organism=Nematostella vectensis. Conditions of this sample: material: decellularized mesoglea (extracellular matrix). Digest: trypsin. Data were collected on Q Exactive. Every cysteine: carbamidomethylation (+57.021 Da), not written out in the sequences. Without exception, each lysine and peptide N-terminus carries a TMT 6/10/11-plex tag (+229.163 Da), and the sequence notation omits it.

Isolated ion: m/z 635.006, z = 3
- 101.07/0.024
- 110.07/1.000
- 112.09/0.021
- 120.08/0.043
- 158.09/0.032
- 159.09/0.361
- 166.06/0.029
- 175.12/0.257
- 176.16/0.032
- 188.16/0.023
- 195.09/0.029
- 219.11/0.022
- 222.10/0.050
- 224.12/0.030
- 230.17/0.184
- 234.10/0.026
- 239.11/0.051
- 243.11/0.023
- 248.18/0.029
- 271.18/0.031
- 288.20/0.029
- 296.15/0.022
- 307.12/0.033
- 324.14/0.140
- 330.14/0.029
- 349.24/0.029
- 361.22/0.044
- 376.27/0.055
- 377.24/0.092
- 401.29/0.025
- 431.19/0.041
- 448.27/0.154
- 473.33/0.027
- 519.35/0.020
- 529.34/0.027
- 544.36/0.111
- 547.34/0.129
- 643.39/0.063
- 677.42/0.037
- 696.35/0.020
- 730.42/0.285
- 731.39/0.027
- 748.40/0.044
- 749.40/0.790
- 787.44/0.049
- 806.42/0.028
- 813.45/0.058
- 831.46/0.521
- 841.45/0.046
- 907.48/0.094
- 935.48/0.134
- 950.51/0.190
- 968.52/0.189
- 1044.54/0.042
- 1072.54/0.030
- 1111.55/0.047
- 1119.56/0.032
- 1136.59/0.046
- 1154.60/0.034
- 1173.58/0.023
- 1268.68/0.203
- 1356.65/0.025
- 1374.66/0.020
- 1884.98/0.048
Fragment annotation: 175.12 = y1; 288.20 = y2; 401.29 = y3; 529.34 = y4; 643.39 = y5; 730.42 = y6; 831.46 = y7; 968.52 = y8; 1154.60 = y9; 1356.65 = y11; 377.24 = b1; 448.27 = b2; 547.34 = b3; 749.40 = b5; 935.48 = b6; 1072.54 = b7; 1173.58 = b8; 1374.66 = b10; 158.09 = y1-NH3; 271.18 = y2-NH3; 813.45 = y7-H2O; 950.51 = y8-H2O; 1136.59 = y9-H2O; 731.39 = b5-H2O; 349.24 = a1; 519.35 = a3; 907.48 = a6; 1044.54 = a7; 239.11 = internal HT; 243.11 = internal NQ; 296.15 = internal WH-CO; 324.14 = internal WH; 330.14 = internal SNQ; 431.19 = internal TSNQ; 101.07 = immonium Q; 110.07 = immonium H; 112.09 = immonium R-NH3; 120.08 = immonium F; 159.09 = immonium W; 230.17 = intact tag
Best match: FAVSDWHTSNQIIR, probability 0.99
Modifications: only the fixed ones
Bonds covered: 12 of 13
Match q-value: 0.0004
Protein: Tektin (NEMVEDRAFT_v1g116976, A7SG13)
Protein positions: 12-25
Observed mass: 1901.996 Da
Residues whose order the peaks leave open: S4-D5